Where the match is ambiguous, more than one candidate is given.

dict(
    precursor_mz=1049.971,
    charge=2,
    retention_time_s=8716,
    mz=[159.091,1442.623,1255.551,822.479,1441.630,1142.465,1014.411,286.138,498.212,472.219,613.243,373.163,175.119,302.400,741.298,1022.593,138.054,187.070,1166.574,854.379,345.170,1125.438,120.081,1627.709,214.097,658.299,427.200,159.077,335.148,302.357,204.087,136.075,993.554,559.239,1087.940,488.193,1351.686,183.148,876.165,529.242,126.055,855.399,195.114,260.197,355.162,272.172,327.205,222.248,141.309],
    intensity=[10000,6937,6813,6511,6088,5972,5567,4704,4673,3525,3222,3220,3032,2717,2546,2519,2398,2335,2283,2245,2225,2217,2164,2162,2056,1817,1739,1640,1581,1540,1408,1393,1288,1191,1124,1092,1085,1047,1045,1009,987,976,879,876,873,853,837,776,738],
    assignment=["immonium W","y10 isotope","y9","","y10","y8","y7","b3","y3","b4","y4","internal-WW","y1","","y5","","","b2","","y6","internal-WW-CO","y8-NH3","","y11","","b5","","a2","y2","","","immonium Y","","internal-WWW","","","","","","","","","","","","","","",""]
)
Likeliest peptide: DAVWWWLQC[Carbamidomethyl]IQDYC[Carbamidomethyl]R
How sure: 99%
Close rivals: none close
PTMs: carbamidomethylation on C9 and carbamidomethylation on C14
Calculated mass: 2097.9189 Da
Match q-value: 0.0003
Species: Mus musculus

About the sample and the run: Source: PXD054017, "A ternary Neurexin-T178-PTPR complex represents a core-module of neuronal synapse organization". Species in the dataset: Mus musculus and Rattus norvegicus. Experimental condition: material: brain membrane fraction; treatment: none (input membranes); method: Q Exactive HF-X, HCD top25. The peptides result from digestion with trypsin. Tandem mass spectra were obtained by HCD.